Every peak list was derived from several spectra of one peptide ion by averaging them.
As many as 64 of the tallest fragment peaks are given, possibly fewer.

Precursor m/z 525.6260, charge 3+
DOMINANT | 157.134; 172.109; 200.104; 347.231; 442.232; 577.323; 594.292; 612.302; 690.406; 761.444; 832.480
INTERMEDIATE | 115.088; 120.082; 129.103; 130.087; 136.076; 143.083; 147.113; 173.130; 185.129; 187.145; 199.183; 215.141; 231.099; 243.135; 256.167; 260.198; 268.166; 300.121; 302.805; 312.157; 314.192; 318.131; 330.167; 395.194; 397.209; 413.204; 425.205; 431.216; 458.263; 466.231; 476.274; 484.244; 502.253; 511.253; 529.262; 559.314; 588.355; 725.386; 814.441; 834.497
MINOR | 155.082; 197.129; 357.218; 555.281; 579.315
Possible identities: {"(+57.02)-AALESTLAAITESLK": 0.95}
Modified residues: carbamidomethylation on the N-terminus; Elemental formula: C68H119N17O25; Theoretical neutral mass: 1573.8563 Da; Share of listed intensity explained: 83%; Protein: DNA-binding protein HU-alpha (hupA, P0ACF0); Position in protein: 23-37; Organism: Escherichia coli; Residues whose order the peaks leave open: A1-A2, L3-E4, T6-L7
Fragment ions: 147.113 = y1 +K, 260.198 = y2 +L, 347.231 = y3 +S, 476.274 = y4 +E, 577.323 = y5 +T, 690.406 = y6 +I, 761.444 = y7 +A, 832.480 = y8 +A, 200.104 = b2 +(+57.02)-AA, 442.232 = b4 +LE, 529.262 = b5 +S, 814.441 = b8 +TLA, 129.103 = y1-18, 130.087 = y1-17, 458.263 = y4-18, 559.314 = y5-18, 511.253 = b5-18, 612.302 = b6-18, 725.386 = b7-18, 172.109 = a2, 115.088 = AA-28 internal, 143.083 = AA internal, 157.134 = AL-28 internal, 185.129 = AL internal, 187.145 = TL-28 internal, 197.129 = TL-18 internal, 215.141 = TL internal, 231.099 = TE internal, 243.135 = LE internal, 256.167 = LAA internal, 300.121 = EST-18 internal, 312.157 = LES-18 internal, 318.131 = EST internal, 330.167 = LES internal, 357.218 = TLAA internal, 431.216 = LEST internal

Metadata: Sample: Escherichia coli. Spectra were acquired by HCD fragmentation.